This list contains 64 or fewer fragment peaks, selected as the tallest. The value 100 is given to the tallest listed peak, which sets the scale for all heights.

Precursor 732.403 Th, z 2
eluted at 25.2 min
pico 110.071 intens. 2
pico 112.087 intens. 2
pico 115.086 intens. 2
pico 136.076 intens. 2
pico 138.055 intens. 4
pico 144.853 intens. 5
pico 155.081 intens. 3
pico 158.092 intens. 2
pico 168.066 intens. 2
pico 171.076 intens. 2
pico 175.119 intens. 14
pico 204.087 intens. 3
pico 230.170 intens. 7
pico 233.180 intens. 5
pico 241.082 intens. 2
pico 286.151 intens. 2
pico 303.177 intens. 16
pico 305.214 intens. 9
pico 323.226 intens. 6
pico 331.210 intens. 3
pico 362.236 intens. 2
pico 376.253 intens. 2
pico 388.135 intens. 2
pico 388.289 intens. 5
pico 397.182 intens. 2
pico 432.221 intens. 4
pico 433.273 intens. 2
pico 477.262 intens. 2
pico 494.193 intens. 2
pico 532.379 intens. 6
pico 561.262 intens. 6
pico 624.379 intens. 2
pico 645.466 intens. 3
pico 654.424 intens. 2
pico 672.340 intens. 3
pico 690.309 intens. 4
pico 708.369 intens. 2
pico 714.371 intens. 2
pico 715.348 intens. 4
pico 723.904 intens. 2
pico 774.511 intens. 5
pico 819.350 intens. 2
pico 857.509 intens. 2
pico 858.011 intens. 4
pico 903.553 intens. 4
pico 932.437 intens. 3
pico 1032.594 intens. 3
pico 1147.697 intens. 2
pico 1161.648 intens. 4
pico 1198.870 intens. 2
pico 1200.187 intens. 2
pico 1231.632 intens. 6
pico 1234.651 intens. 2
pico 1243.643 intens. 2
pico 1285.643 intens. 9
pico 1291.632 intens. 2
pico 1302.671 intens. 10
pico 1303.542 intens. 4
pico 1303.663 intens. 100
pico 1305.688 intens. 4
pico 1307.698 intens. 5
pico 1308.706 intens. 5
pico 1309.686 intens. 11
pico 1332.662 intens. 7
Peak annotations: y1 (175.119), y2 (303.177), y3 (432.221), y4 (561.262), y5 (690.309), y6 (819.350), y7 (932.437), b2 (532.379), b3 (645.466), b4 (774.511), b5 (903.553), b6 (1032.594), b7 (1161.648), y1-NH3 (158.092), y2-NH3 (286.151), prec-NH3++ (723.904), internal-EEE (388.135), imm R-NH3 (112.087), cleaved tag (305.214)
Proposed peptide: K(tmtpro)VLEEEEQR
Estimated confidence: 0.70
Alternatives: (tmtpro)-KVLEEEEQR - 0.25
Protein: Caldesmon (CALD1, Q05682)
Taxon: Homo sapiens

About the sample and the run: Sample from Homo sapiens. The digestion used trypsin. Precursors were fragmented using HCD; instrument: Orbitrap Exploris 480.